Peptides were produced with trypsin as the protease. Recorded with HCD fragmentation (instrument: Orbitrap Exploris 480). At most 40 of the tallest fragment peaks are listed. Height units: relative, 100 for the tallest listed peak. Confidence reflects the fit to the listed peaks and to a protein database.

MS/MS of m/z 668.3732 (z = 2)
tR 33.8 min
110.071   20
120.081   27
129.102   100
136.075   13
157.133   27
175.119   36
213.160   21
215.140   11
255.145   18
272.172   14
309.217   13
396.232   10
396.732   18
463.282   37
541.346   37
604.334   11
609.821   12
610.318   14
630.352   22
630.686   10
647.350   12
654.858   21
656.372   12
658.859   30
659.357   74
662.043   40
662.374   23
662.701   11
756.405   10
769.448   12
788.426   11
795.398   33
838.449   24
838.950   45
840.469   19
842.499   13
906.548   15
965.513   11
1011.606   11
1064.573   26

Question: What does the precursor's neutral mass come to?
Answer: 1334.732 Da. Working: subtract the proton mass 1.00728 from the m/z, then multiply by 2.

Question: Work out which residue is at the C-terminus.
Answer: Arginine, i.e. R.

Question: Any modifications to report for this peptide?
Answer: Yep: cyclisation to pyroglutamate on the N-terminus.

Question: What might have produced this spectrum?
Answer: (pyro)-QAIDRLDGLVPR, probability 0.99

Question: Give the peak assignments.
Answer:
y1	175.119
y2	272.172
y5	541.346
y6	656.372
y8++	463.282
b7	795.398
b9	965.513
b10	1064.573
y2-NH3	255.145

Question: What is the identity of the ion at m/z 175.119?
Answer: The ion y1 gives the peak at m/z 175.119; it corresponds to the last residue (R), charge 1+.

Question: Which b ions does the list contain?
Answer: b7, b9 and b10.

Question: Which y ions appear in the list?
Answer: y1, y2, y5, y6 and y8.

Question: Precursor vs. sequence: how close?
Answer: Against the calculated m/z of 668.3726, the error is +0.9 ppm.